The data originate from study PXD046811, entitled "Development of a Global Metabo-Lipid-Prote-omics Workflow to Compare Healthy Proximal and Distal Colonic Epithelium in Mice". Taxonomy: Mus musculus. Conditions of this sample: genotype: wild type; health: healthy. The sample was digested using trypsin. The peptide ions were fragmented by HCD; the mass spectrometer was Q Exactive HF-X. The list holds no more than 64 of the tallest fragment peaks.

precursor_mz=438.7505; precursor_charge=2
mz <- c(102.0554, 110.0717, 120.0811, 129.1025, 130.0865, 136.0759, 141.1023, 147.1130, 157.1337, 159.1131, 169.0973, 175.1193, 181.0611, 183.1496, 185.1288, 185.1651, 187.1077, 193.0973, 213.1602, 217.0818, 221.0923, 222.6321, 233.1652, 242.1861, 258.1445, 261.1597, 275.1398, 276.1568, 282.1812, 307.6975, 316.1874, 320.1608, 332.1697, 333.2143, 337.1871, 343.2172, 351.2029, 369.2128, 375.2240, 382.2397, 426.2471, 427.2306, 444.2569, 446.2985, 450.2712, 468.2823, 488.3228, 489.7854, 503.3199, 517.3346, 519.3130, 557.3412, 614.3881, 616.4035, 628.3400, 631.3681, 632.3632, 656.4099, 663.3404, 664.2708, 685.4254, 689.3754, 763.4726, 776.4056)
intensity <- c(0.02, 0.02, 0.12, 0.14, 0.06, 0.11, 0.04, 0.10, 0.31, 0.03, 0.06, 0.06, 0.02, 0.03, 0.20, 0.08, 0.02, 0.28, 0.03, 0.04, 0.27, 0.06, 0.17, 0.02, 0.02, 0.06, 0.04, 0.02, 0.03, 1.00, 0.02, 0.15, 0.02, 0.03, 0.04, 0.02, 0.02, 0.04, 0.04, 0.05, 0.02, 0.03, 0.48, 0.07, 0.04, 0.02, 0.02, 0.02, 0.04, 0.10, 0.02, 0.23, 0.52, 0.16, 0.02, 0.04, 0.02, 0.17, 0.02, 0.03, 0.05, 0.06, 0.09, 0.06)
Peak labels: y4 at 444.26, a2 at 193.10, b2 at 221.09, y5 at 557.34, y6 at 656.41, b3 at 320.16, Imm-Y at 136.08, y1 at 175.12, y4²⁺ at 222.63, y4-NH3 at 427.23, y4-H2O at 426.25
Best match: GYVLPTAR (near certain)
Modifications: none; Calculated monoisotopic mass: 875.4865 Da; Mass error: -0.1 ppm; Explained intensity: 30%; Bonds covered: 4 of 7; From protein: Galectin-4 (Lgals4, Q8K419); Precursor neutral mass: 875.486 Da; Residues the ladder does not order: G1-Y2, P5-A7